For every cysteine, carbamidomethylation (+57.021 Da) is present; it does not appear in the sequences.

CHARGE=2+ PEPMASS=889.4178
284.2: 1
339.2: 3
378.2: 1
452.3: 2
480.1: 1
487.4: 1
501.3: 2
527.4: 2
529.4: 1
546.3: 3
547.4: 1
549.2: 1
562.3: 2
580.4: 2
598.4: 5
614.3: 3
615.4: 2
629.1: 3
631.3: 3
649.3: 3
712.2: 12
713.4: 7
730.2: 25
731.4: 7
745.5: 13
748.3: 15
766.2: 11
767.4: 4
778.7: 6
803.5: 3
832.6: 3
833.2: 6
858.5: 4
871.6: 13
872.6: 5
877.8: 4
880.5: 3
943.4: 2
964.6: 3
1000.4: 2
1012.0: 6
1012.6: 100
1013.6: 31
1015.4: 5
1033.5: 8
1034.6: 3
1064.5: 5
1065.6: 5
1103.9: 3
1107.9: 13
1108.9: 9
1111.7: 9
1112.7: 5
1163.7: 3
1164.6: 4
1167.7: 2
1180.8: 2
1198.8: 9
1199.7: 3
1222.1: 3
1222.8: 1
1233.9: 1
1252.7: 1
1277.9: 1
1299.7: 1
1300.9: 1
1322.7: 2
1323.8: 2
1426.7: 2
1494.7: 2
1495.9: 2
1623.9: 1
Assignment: DDM(+15.99)TTSVPGIFAAGDVR(+10.01)
Confidence: 99%
Modifications: oxidation on M3 and a heavy SILAC label on R17
Chemical formula: C68[13C]6H118N16[15N]4O28S
Calculated monoisotopic mass: 1776.8228 Da
Mass error: -1.0 ppm
Backbone bonds with an ion: 10 of 16
Source protein: Thioredoxin reductase (trxB, P66010)
Protein positions: 263-279
Organism: Staphylococcus aureus
Measured neutral mass: 1776.821 Da
Order not shown by the fragments: D1-M3, P8-G9, G14-D15, V16-R17
Assignments:
  378.2 b3
  527.4 y5
  562.3 b5-H2O
  598.4 y6
  649.3 b6-H2O
  745.5 y7
  748.3 b7-H2O
  766.2 b7
  767.4 b7 isotope
  858.5 y8
  880.5 prec-H2O++
  1012.6 y10
  1013.6 y10 isotope
  1033.5 b10
  1034.6 b10 isotope
  1111.7 y11
  1112.7 y11 isotope
  1198.8 y12
  1199.7 y12 isotope
  1322.7 b13
  1323.8 b13 isotope
  1494.7 b15

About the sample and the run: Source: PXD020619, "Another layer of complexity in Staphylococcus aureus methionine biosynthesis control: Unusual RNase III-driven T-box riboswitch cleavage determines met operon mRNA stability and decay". Origin (species): Staphylococcus aureus subsp. aureus str. Newman. The sample: strain: Newman; material: cells; medium: chemically defined medium without methionine; treatment: methionine addition after methionine deprivation; dose: 10 mM methionine. The digestion used trypsin. Low-resolution MS/MS; allow 0.5 m/z on fragment masses.